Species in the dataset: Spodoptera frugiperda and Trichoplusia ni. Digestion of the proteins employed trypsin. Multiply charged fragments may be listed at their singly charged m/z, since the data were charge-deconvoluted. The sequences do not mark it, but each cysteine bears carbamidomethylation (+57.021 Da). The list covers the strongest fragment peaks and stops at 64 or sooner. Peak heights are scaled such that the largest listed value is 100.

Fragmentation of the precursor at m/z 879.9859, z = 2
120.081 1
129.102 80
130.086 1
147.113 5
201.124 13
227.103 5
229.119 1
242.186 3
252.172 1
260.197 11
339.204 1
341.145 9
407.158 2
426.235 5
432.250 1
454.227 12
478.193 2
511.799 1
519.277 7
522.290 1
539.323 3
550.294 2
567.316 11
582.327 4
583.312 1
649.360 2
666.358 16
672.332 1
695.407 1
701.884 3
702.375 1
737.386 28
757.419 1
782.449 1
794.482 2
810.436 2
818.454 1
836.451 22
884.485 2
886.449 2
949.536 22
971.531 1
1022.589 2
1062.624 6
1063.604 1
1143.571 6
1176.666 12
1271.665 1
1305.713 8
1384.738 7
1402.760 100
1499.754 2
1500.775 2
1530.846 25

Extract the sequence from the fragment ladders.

The precursor m/z of 879.9859 at charge 2+ translates to a neutral mass of 1757.957 Da.

y series from the C-terminal end, starting value H2O + H+ (19.018):
y1 147.113: +128.095 = K
y2 260.197: +113.084 = L/I
y4 432.250: +172.053 = a gap that fits D + G (order open)
y5 519.277: +87.027 = S
y7 737.386: +218.109 = a gap that fits A + F (order open)
y8 836.451: +99.065 = V
y9 949.536: +113.085 = L/I
y10 1062.624: +113.088 = L/I
y11 1176.666: +114.042 = N
y12 1305.713: +129.047 = E
y13 1402.760: +97.047 = P
y14 1530.846: +128.086 = K
Whole peptide (MH+) minus the last y ion: 228.12 = a gap that fits D + L/I, or E + V (order open)

In the b series, reading runs from the N-terminus and begins at a proton (1.007):
b2 229.119: +228.112 = a gap that fits D + L/I, or E + V, or M + P (order open)
b? 583.312: +354.193 = a gap of unknown composition
b? 810.436: +227.124 = a gap that fits A + R, or L/I + N, or Q + V (order open)
b? 1022.589: +212.153 = a gap that fits L/I + V (order open)
b? 1384.738: +362.149 = a gap of unknown composition
The whole peptide (MH+ - H2O) lies 356.22 above the last b ion, matching a gap of unknown composition

b 1384.738 plus y 432.250 differs from the neutral mass plus two protons by 57.02 = G
b 1384.738 plus y 260.197 differs from the neutral mass plus two protons by 115.04 = D

What the steps support is [gap 228.112]KPENLLV[gap 218.109]SGDLK; they leave the rest open. Read L as L or I.

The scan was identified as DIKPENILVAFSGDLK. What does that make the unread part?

Gap 228.112 -> DI (228.111)
Gap 218.109 -> AF (218.106)
Whole peptide: calculated 1757.956 Da, measured 1757.957.

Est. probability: 99%
Peak annotations: 120.081 is imm F, 129.102 is y(1)-H2O, 130.086 is y(1)-NH3, 147.113 is y(1), 201.124 is a(2), 227.103 is int(PE), 229.119 is b(2), 242.186 is y(2)-H2O, 260.197 is y(2), 339.204 is b(3)-H2O, 341.145 is int(PEN), 407.158 is int(FSGD), 432.250 is y(4), 454.227 is int(PENI), 511.799 is b(9)^2, 519.277 is y(5), 567.316 is int(PENIL), 583.312 is b(5), 701.884 is y(13)^2, 737.386 is y(7), 757.419 is y(14)-NH3^2, 810.436 is b(7), 818.454 is y(8)-H2O, 836.451 is y(8), 949.536 is y(9), 1022.589 is b(9), 1062.624 is y(10), 1176.666 is y(11), 1305.713 is y(12), 1384.738 is b(13), 1402.760 is y(13), 1530.846 is y(14)